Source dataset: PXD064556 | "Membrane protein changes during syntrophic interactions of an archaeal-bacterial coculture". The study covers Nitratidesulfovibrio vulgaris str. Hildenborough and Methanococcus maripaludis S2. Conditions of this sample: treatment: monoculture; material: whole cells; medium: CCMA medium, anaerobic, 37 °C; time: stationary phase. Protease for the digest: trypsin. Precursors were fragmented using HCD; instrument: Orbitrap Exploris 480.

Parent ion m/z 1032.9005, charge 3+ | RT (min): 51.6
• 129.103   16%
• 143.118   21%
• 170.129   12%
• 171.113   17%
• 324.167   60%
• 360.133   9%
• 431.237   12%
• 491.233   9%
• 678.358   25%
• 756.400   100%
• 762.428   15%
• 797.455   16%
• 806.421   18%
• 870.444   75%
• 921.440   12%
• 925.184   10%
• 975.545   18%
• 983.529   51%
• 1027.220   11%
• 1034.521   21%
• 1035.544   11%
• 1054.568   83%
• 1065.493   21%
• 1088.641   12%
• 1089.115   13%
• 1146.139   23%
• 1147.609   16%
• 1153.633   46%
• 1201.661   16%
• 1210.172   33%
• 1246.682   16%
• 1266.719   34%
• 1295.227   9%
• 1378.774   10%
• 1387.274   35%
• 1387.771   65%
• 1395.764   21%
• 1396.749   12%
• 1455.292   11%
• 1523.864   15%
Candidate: GLH(+15.99)PSGLQDILVNNVKELVALNPEVQGAR, probability 90%
Modifications: oxidation on H3; Chemical formula: C135H226N40O43; Calculated mass: 3095.6727 Da; Intensity explained: 86%; Cleavages seen: 18 of 28; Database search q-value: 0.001; From protein: Large ribosomal subunit protein eL32 (rpl32e, Q6LXD6); Protein positions: 69-97; Measured neutral mass: 3095.680 Da
Peak assignments: {"143.118": "a2", "171.113": "b2", "324.167": "b3", "431.237": "y4", "678.358": "b7", "756.400": "y7", "762.428": "y14^2+", "806.421": "b8", "870.444": "y8", "921.440": "b9", "925.184": "y26^3+", "975.545": "y18^2+", "983.529": "y9", "1027.220": "parent-NH3^3+", "1034.521": "b10", "1054.568": "y10", "1146.139": "y21^2+", "1147.609": "b11", "1153.633": "y11", "1201.661": "y22-NH3^2+", "1210.172": "y22^2+", "1246.682": "b12", "1266.719": "y12", "1295.227": "y24^2+", "1387.274": "y26^2+", "1387.771": "y26^2+ 13C", "1395.764": "y13", "1455.292": "y27-NH3^2+", "1523.864": "y14"}